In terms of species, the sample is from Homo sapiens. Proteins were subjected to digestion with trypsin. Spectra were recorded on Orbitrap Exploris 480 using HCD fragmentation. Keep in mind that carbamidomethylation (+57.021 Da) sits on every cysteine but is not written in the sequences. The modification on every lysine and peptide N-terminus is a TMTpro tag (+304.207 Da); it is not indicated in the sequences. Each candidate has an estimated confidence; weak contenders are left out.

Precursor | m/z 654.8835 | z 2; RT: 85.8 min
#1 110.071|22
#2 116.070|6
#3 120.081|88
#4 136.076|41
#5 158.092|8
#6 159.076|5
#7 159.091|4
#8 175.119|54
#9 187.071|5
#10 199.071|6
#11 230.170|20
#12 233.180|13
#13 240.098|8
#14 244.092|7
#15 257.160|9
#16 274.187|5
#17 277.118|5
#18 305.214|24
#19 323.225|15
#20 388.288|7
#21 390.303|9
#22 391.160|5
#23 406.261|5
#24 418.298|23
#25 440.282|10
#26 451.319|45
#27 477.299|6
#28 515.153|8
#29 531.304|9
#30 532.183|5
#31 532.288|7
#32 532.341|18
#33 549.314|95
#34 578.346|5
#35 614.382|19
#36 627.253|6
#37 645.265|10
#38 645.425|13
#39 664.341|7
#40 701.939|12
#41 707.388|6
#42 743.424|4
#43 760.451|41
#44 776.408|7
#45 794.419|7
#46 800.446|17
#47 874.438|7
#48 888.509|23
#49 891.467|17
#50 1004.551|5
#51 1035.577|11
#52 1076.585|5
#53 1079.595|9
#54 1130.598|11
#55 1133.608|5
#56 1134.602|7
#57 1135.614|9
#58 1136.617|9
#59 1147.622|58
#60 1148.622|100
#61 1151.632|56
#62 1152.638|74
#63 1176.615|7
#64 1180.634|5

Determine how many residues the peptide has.
Residue count: 8.

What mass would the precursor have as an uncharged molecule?
The value is 1307.752 Da, the product of (m/z − 1.00728) and 2.

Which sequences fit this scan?
INIDQFVR
Confidence: high, 99%

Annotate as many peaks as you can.
175.12: y1 +R, 274.19: y2 +V, 549.31: y4 +QF, 664.34: y5 +D, 891.47: y7 +NI, 418.30: b1 +I, 532.34: b2 +N, 645.43: b3 +I, 760.45: b4 +D, 888.51: b5 +Q, 1035.58: b6 +F, 158.09: y1-17, 257.16: y2-17, 531.30: y4-18, 532.29: y4-17, 874.44: y7-17, 743.42: b4-17, 390.30: a1, 391.16: int(DQF), 120.08: immonium F, 305.21: whole tag

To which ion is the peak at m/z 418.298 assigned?
m/z 418.298 is assigned as b1, that is, the first residue (I), charge 1+.

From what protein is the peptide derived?
Apolipoprotein B-100 (APOB, P04114), residues 2102 to 2109.